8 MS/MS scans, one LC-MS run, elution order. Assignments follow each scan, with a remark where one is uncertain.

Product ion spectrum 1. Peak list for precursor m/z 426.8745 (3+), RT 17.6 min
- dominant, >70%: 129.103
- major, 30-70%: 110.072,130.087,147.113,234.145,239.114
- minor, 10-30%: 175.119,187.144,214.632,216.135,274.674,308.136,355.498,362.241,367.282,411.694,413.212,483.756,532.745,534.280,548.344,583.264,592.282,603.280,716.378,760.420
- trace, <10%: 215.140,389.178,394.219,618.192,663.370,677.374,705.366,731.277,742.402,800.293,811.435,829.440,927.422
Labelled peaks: 147.113 -> y1; 234.145 -> y2; 362.241 -> y3; 548.344 -> y5; 274.674 -> y5^2; 663.370 -> y6; 760.420 -> y7; 927.422 -> y8; 532.745 -> y9^2; 355.498 -> y9^3; 583.264 -> y10^2; 389.178 -> y10^3; 215.140 -> b2; 731.277 -> b6; 129.103 -> y1-H2O; 130.087 -> y1-NH3; 216.135 -> y2-H2O; 829.440 -> y8-H3PO4; 483.756 -> y9-H3PO4^2; 534.280 -> y10-H3PO4^2; 800.293 -> b7-H2O; 187.144 -> a2; 394.219 -> precursor-H3PO4^3; 239.114 -> TH internal; 110.072 -> imm(H)
Putative peptide: ITHS[+79.9663]PDSVKSK - confident, 98%
Mods: phosphorylation on S4
Matched intensity: 75%
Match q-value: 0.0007
Species: Mus musculus

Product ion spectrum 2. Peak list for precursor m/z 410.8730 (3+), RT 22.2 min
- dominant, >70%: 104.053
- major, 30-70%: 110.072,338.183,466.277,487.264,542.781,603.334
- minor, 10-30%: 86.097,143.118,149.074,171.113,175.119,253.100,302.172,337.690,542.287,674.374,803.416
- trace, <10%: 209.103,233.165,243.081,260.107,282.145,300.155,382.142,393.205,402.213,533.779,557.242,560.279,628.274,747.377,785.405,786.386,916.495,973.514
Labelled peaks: none
Putative peptide: none found

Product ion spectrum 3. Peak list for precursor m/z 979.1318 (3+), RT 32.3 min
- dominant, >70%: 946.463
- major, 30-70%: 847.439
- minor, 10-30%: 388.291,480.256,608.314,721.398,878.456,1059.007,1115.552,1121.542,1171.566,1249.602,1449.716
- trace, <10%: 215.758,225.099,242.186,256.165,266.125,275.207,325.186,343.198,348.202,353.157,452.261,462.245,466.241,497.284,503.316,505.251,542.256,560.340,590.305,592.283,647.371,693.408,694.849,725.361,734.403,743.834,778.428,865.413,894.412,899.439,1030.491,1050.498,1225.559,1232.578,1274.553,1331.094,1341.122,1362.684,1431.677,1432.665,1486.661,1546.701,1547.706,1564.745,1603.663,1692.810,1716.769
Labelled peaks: 275.207 -> y2; 388.291 -> y3; 503.316 -> y4; 560.340 -> y5; 647.371 -> y6; 734.403 -> y7; 878.456 -> y9; 1121.542 -> y11; 1249.602 -> y12; 1362.684 -> y13; 1449.716 -> y14; 725.361 -> y14^2; 1564.745 -> y15; 1432.665 -> y27^2; 256.165 -> b3; 343.198 -> b4; 480.256 -> b5; 608.314 -> b6; 721.398 -> b7; 1486.661 -> b14; 743.834 -> b14^2; 1274.553 -> b25^2; 1331.094 -> b26^2; 1232.578 -> y12-NH3; 1547.706 -> y15-NH3; 1030.491 -> y20-H3PO4^2; 1059.007 -> y21-H3PO4^2; 1115.552 -> y22-H3PO4^2; 325.186 -> b4-H2O; 462.245 -> b5-H2O; 590.305 -> b6-H2O; 847.439 -> b9-H3PO4; 694.849 -> b14-H3PO4^2; 452.261 -> a5; 693.408 -> a7; 946.463 -> precursor-H3PO4^3; 225.099 -> SH internal; 242.186 -> LK internal; 266.125 -> HQ internal; 353.157 -> SHQ internal; 466.241 -> LSHQ internal; 542.256 -> PSNKD internal
Putative peptide: AALSHQLGS[+79.9663]PSNKDSLQENGSSSGDLKK - fairly confident, 95%
Mods: phosphorylation on S9
Matched intensity: 86%
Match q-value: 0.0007
Species: Mus musculus

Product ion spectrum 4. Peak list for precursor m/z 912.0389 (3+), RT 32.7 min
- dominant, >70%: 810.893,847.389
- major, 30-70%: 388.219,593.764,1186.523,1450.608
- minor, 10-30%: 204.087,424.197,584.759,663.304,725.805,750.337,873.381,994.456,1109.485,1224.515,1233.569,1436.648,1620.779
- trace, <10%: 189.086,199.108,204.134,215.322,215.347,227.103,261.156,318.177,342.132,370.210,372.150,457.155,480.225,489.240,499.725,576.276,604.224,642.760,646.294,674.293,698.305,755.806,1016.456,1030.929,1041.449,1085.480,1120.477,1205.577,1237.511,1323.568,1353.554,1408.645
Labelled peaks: 261.156 -> y2; 318.177 -> y3; 489.240 -> y5; 576.276 -> y6; 663.304 -> y7; 750.337 -> y8; 847.389 -> y9; 424.197 -> y9^2; 994.456 -> y10; 1109.485 -> y11; 1224.515 -> y12; 1353.554 -> y13; 1450.608 -> y14; 725.805 -> y14^2; 1030.929 -> y19^2; 189.086 -> b2; 674.293 -> b7; 480.225 -> b9^2; 1016.456 -> b10; 642.760 -> b12^2; 755.806 -> b14^2; 372.150 -> b5-H2O; 499.725 -> b10-H2O^2; 1085.480 -> b11-H2O; 1186.523 -> b12-H3PO4; 593.764 -> b12-H3PO4^2; 646.294 -> a7; 199.108 -> PE-CO internal; 227.103 -> PE internal; 342.132 -> PED internal; 457.155 -> PEDD internal; 604.224 -> PEDDF internal
Putative peptide: TSGSGFHREGST[+79.9663]PEDDFPSSSGNGNK - doubtful, 30%; alternatively TSGSGFHREGS[+79.9663]TPEDDFPSSSGNGNK - doubtful, 30%; alternatively TSGS[+79.9663]GFHREGSTPEDDFPSSSGNGNK - doubtful, 20%; alternatively something else - doubtful, 20%
Localization is not certain.

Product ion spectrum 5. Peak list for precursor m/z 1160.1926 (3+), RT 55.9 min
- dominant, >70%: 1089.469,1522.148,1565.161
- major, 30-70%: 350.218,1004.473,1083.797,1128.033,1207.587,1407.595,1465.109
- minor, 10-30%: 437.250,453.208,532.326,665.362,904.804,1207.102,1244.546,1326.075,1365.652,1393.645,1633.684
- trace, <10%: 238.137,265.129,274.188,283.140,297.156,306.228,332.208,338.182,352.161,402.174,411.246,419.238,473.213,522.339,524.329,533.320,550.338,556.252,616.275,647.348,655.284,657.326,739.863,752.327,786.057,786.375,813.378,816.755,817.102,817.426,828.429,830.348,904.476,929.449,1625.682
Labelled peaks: 274.188 -> y2; 411.246 -> y3; 524.329 -> y4; 1244.546 -> y21^2; 1326.075 -> y22^2; 1407.595 -> y23^2; 1465.109 -> y24^2; 1565.161 -> y26^2; 1633.684 -> y27^2; 1089.469 -> y27^3; 350.218 -> b3; 437.250 -> b4; 550.338 -> b5; 665.362 -> b6; 828.429 -> b7; 332.208 -> b3-H2O; 419.238 -> b4-H2O; 532.326 -> b5-H2O; 647.348 -> b6-H2O; 522.339 -> a5; 338.182 -> HSL internal; 453.208 -> HSLD internal
Putative peptide: IVHSLDYYNTCE[-18.0106]YPNEDEM[+15.9949]PNRCGIIHVR - doubtful, 10%; alternatively IVHSLDYYNTCEYPNE[-18.0106]DEM[+15.9949]PNRCGIIHVR - doubtful, 10%; alternatively IVHSLDYYNTCEYPNEDE[-18.0106]M[+15.9949]PNRCGIIHVR - doubtful, 10%; alternatively IVHSLDYYNTCEYPNED[-18.0106]EM[+15.9949]PNRCGIIHVR - doubtful, 10%; alternatively something else - tentative, 60%
Localization is not certain.

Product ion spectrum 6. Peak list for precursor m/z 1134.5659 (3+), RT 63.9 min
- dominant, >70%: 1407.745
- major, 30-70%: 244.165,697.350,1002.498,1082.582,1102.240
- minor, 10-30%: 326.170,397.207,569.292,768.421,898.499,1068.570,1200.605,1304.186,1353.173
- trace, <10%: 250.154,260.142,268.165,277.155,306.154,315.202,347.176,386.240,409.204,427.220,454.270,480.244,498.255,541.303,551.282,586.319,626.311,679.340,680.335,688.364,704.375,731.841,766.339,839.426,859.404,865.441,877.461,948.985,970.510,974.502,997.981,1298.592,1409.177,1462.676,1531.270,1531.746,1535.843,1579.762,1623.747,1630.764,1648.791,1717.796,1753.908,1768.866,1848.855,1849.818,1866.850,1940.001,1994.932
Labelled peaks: 244.165 -> y2; 315.202 -> y3; 386.240 -> y4; 688.364 -> y7; 898.499 -> y9; 1082.582 -> y11; 1407.745 -> y14; 704.375 -> y14^2; 1535.843 -> y15; 768.421 -> y15^2; 1753.908 -> y17; 877.461 -> y17^2; 1940.001 -> y19; 970.510 -> y19^2; 1068.570 -> y21^2; 1200.605 -> y23^2; 1353.173 -> y26^2; 268.165 -> b3; 397.207 -> b4; 498.255 -> b5; 569.292 -> b6; 697.350 -> b7; 865.441 -> b9; 1002.498 -> b10; 1462.676 -> b14; 731.841 -> b14^2; 1866.850 -> b18; 1994.932 -> b19; 997.981 -> b19^2; 1579.762 -> b31^2; 1304.186 -> y26-H3PO4^2; 250.154 -> b3-H2O; 480.244 -> b5-H2O; 551.282 -> b6-H2O; 679.340 -> b7-H2O; 1630.764 -> b16-H2O; 1717.796 -> b17-H2O; 859.404 -> b17-H2O^2; 1768.866 -> b18-H3PO4; 1849.818 -> b18-NH3; 948.985 -> b19-H3PO4^2; 974.502 -> a10; 260.142 -> MK internal; 306.154 -> PAH internal; 326.170 -> PVE internal; 347.176 -> SMK internal; 427.220 -> PVET internal; 626.311 -> PVETAQ internal
Putative peptide: APVETAQPAHPS[+79.9663]PVSVSMKPDLPSPLSSQAAPK - confident, 98%
Mods: phosphorylation on S12
Matched intensity: 81%
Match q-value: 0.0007
Species: Mus musculus

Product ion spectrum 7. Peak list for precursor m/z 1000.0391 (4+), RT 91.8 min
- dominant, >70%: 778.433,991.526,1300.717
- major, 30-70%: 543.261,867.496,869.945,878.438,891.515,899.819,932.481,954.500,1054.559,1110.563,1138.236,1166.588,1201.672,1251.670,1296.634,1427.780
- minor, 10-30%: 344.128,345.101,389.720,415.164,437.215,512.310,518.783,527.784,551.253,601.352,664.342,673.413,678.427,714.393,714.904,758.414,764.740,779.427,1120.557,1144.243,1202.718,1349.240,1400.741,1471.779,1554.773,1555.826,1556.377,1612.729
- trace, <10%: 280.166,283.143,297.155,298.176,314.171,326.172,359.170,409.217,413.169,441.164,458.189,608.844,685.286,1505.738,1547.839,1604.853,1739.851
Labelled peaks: 778.433 -> y6; 389.720 -> y6^2; 891.515 -> y7; 608.844 -> y10^2; 1427.780 -> y12; 714.393 -> y12^2; 1349.240 -> y24^2; 899.819 -> y24^3; 1556.377 -> y28^2; 1300.717 -> b12; 664.342 -> y5-NH3; 1547.839 -> y28-NH3^2; 280.166 -> PSL-H2O internal; 298.176 -> PSL internal; 326.172 -> PLD internal; 344.128 -> PMD internal; 415.164 -> PMDA internal; 512.310 -> PSLLT internal; 543.261 -> PMDAK internal
Putative peptide: VFPMDAKPSLLTPPGSILISS[+79.9663]PIKPNPLDLPQLQHR - doubtful, 35%; alternatively VFPMDAKPSLLTPPGSILIS[+79.9663]SPIKPNPLDLPQLQHR - doubtful, 10%; alternatively VFPMDAKPSLLTPPGS[+79.9663]ILISSPIKPNPLDLPQLQHR - doubtful, 5%; alternatively something else - tentative, 50%
Localization is not certain.

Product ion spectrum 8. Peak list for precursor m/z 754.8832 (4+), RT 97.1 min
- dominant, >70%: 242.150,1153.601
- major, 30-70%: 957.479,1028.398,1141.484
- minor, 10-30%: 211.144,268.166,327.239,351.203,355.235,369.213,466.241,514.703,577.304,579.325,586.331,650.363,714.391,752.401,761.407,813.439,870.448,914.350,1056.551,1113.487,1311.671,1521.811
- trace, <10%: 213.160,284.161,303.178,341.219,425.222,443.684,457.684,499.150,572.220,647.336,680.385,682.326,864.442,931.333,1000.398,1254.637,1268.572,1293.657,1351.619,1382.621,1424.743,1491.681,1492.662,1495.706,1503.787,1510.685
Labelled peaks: 303.178 -> y2; 466.241 -> y3; 579.325 -> y4; 650.363 -> y5; 870.448 -> y7; 957.479 -> y8; 1056.551 -> y9; 1153.601 -> y10; 577.304 -> y10^2; 1254.637 -> y11; 1311.671 -> y12; 1424.743 -> y13; 1521.811 -> y14; 761.407 -> y14^2; 242.150 -> b3; 355.235 -> b4; 1382.621 -> b14; 1495.706 -> b15; 1293.657 -> y12-H2O; 647.336 -> y12-H2O^2; 1503.787 -> y14-H2O; 752.401 -> y14-H2O^2; 327.239 -> a4; 211.144 -> IP internal; 213.160 -> VI internal; 268.166 -> PIG internal; 284.161 -> PVS internal; 369.213 -> PIGT internal
Putative peptide: AAVIPPM[+15.9949]VS[-18.0106]CTPCNIPIGTPVSGYALYQR - tentative, 50%; alternatively AAVIPPM[+15.9949]VSCT[-18.0106]PCNIPIGTPVSGYALYQR - doubtful, 30%; alternatively something else - doubtful, 20%
Localization is not certain.

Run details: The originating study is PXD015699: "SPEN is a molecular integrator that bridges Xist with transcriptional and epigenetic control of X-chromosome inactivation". Species of origin: Mus musculus. The sample: material: nuclear extract; extract: GFP-trap immunoprecipitate. The protease here was trypsin. Run on Q Exactive HF-X, fragmented with HCD.